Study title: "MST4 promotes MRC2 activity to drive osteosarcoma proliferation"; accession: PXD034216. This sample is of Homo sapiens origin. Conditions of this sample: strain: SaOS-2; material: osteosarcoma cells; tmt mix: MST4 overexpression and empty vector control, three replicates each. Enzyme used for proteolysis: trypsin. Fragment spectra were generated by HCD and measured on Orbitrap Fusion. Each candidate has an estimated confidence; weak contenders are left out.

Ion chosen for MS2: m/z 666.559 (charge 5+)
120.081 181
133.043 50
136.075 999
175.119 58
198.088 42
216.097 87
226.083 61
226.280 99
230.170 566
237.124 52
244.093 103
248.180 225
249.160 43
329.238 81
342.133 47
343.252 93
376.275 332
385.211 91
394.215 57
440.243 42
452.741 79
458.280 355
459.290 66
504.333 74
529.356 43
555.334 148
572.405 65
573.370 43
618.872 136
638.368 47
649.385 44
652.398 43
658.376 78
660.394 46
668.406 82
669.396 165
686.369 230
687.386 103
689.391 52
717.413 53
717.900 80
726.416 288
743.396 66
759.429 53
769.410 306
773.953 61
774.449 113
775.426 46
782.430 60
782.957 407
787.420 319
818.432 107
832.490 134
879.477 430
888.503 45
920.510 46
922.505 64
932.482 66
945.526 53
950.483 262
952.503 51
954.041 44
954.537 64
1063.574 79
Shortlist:
- [TMT6plex]-VEPMTYLGSSQNEVLNTK[TMT6plex]PDYQK[TMT6plex] - 99%
Chemical formula: C139[13C]12H241N32[15N]3O46S; Share of listed intensity explained: 76%; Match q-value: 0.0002; Observed mass: 3327.759 Da; Stretches of unproven order: G8-Q11, N12-E13, D20-Y21
Explained peaks: y_1 (376.28) | y_2 (504.33) | y_4 (782.43) | y_5 (879.48) | y_5++ (440.24) | y_6++ (618.87) | y_7++ (669.40) | y_8++ (726.42) | y_9++ (782.96) | y_10++ (832.49) | y_12++ (954.04) | b_1 (329.24) | b_2 (458.28) | b_3 (555.33) | b_4 (686.37) | b_5 (787.42) | b_6 (950.48) | b_7 (1063.57) | y_3-H2O (649.39) | y_7-H2O++ (660.39) | y_8-H2O++ (717.41) | y_8-NH3++ (717.90) | y_9-H2O++ (773.95) | y_9-NH3++ (774.45) | y_11-NH3++ (888.50) | y_12-NH3++ (945.53) | b_5-H2O (769.41) | b_6-H2O (932.48) | a_4 (658.38) | a_5 (759.43) | int. SQ-H2O (198.09) | int. SQ (216.10) | int. NE-H2O (226.08) | int. NE (244.09) | Imm-Y (136.08) | whole tag (230.17) | y_12++ iso1 (954.54)